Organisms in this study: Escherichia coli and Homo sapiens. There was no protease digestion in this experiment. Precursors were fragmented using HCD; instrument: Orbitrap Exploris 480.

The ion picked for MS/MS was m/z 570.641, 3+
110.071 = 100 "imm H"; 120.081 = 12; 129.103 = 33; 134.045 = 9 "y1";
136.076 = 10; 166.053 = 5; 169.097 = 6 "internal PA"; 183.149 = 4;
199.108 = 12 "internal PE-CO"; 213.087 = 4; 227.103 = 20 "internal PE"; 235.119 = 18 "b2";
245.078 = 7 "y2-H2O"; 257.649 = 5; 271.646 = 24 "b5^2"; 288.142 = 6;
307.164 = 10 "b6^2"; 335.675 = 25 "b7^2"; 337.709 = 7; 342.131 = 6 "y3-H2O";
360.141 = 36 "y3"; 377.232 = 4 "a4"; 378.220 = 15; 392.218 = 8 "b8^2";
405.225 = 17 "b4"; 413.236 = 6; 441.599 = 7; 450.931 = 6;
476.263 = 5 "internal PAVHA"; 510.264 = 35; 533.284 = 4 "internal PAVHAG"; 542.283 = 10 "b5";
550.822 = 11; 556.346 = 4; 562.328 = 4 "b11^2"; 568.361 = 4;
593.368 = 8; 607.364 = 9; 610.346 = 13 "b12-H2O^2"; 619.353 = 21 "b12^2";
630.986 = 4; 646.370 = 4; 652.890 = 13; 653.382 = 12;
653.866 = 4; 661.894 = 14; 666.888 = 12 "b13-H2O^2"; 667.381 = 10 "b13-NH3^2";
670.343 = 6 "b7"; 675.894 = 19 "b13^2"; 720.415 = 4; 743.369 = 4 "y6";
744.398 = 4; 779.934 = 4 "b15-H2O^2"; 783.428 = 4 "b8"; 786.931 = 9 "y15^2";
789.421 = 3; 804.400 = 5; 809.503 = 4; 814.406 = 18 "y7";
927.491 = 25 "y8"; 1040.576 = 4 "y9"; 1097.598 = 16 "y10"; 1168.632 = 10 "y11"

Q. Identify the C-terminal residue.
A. Aspartate, written D.

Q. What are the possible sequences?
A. {"HPAVHAGILARNIPED": "99%"}

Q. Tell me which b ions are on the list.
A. b2, b4, b5, b6, b7, b8, b11, b12 and b13.

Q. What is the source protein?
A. Bifunctional purine biosynthesis protein ATIC (ATIC, P31939, Homo sapiens), residues 69 to 84.

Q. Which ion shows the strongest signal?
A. m/z 110.071 is due to imm H, that is, the immonium ion of histidine.

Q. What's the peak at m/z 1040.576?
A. Peak at m/z 1040.576, assigned y9: the last 9 residues (ILARNIPED), charge 1+.